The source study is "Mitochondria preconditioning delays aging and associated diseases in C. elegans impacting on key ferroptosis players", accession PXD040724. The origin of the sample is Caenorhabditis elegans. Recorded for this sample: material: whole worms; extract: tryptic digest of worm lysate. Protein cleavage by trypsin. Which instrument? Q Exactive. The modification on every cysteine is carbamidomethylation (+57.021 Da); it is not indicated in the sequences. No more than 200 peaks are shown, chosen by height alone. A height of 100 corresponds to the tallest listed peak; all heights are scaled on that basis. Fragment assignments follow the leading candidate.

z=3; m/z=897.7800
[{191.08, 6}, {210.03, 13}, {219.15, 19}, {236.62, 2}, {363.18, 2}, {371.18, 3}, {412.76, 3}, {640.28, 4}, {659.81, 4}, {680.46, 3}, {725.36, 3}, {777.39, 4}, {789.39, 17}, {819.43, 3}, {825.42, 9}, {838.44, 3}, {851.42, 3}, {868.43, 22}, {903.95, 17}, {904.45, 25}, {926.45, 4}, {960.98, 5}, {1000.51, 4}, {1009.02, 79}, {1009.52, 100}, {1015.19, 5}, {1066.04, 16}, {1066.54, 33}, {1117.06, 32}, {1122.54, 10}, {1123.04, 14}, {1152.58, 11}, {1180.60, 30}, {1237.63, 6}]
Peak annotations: 191.08 a2+, 371.18 b4-H2O+, 789.39 y14++, 868.43 y16++, 903.95 y17++, 904.45 y17++ 13C, 1000.51 y19-NH3++, 1009.02 y19++, 1009.52 y19++ 13C, 1066.04 y20++, 1066.54 y20++ 13C, 1180.60 y23++
Best hit: SMLGATNPLASAPGTIRGDFCIQTGR
Posterior probability: 60%
Observed mass: 2690.318 Da